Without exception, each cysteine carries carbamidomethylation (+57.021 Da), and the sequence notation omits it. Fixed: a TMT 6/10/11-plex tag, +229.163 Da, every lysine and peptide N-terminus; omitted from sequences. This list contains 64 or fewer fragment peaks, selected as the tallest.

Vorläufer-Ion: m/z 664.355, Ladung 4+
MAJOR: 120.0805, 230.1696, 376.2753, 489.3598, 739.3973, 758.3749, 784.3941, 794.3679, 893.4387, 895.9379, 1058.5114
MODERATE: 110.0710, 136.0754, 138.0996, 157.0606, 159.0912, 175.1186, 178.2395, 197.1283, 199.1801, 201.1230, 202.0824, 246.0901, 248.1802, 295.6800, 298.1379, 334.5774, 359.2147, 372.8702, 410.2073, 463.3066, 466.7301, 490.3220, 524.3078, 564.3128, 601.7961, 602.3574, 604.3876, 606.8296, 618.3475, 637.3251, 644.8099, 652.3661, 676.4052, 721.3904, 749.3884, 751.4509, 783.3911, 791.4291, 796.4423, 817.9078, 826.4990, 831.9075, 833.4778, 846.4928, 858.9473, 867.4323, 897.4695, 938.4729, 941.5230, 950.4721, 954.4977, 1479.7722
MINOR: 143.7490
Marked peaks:
mz,ion
120.0805,immonium F
230.1696,whole tag
376.2753,y1
489.3598,y2
604.3876,y3
618.3475,y10-H2O 2+
644.8099,b10 2+
751.4509,y4
758.3749,b13 2+
831.9075,b14 2+
867.4323,b15 2+
895.9379,b16 2+
Likeliest peptide: ATSRPGCDVDLGGFAGLFDLK, probability 90%
Mods: only the fixed ones | Share of listed intensity explained: 34% | From protein: Trifunctional purine biosynthetic protein adenosine-3 (GART, A0ABI7YY15) | Residues: 460-480 | Taxon: Felis catus | Observed mass: 2653.391 Da | Order taken from the database: A1-D10, L11-G13

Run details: The sample originates from Felis catus. Sample details: material: kidney medulla. Digestion: trypsin. For these measurements the instrument was Orbitrap Fusion Lumos.